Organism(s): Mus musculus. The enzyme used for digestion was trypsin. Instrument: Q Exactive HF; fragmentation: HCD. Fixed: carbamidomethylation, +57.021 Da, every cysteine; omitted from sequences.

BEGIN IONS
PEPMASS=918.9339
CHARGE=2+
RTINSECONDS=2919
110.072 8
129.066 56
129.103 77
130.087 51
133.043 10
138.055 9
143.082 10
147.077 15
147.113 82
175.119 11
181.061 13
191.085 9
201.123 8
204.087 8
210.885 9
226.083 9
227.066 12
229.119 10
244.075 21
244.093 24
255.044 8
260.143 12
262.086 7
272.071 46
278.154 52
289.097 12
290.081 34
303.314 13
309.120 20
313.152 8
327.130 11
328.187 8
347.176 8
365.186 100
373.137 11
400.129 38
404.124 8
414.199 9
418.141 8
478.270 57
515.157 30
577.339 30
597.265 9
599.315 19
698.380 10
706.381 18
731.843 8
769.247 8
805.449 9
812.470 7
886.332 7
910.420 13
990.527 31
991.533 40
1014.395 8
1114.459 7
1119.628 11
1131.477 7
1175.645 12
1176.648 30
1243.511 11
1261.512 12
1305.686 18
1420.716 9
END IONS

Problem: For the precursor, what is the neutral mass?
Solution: 1835.853 Da. Working: subtract the proton mass 1.00728 from the m/z, then multiply by 2.

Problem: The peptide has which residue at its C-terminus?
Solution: K = lysine.

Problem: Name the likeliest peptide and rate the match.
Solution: ECQDEGKGQVEVLSMK, confident, 99%

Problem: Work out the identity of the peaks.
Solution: 147.113 = y1+ +K | 278.154 = y2+ +M | 365.186 = y3+ +S | 478.270 = y4+ +L | 577.339 = y5+ +V | 706.381 = y6+ +E | 805.449 = y7+ +V | 990.527 = y9+ +GQ | 1175.645 = y11+ +GK | 290.081 = b2+ +EC | 418.141 = b3+ +Q | 1131.477 = b10+ | 129.103 = y1-H2O+ | 130.087 = y1-NH3+ | 260.143 = y2-H2O+ | 347.176 = y3-H2O+ | 272.071 = b2-H2O+ | 400.129 = b3-H2O+ | 515.157 = b4-H2O+ | 886.332 = b8-H2O+ | 1014.395 = b9-H2O+ | 1114.459 = b10-NH3+ | 262.086 = a2+ | 910.420 = precursor-NH3++ | 201.123 = internal LS | 229.119 = internal VE | 244.093 = internal QD | 289.097 = internal CQ | 328.187 = internal VEV | 373.137 = internal QDE | 404.124 = internal CQD | 414.199 = internal GQVE | 133.043 = immonium C(cam)